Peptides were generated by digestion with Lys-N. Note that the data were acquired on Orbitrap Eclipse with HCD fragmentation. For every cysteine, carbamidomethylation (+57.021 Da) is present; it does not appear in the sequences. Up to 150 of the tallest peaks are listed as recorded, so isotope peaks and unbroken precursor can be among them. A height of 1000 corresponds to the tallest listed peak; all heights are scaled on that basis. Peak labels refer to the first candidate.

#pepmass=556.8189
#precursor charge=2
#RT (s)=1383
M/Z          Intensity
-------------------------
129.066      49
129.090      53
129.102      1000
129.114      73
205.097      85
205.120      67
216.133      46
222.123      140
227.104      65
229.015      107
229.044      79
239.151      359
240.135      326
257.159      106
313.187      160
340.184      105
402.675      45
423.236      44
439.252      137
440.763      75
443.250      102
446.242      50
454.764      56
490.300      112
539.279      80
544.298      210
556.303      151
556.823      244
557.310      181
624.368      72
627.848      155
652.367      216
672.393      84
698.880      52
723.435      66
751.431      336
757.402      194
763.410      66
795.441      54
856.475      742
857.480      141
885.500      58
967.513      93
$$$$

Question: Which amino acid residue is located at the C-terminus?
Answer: The residue is serine (S).

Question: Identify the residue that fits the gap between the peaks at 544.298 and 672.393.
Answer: A difference of 128.095 is observed; it matches lysine (K), residue mass 128.095.

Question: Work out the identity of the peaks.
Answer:
- y2 +VS, 205.120
- y5 +PEI, 544.298
- y6 +K, 672.393
- y8 +PS, 856.475
- b2 +KQ, 257.159
- b7, 795.441
- b8 2+ +I, 454.764
- y9-NH3, 967.513
- b2-H2O, 239.151
- b2-NH3, 240.135
- b4-H2O, 423.236
- b8-NH3 2+, 446.242
- precursor 2+, 556.823
- internal PSK, 313.187
- internal PSKPE, 539.279
- internal PSKPEI, 652.367
- y8 isotope, 857.480

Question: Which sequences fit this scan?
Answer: KQPSKPEIVS (confident, 99%)

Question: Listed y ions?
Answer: y2, y5, y6 and y8.

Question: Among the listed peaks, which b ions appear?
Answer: b2, b7 and b8.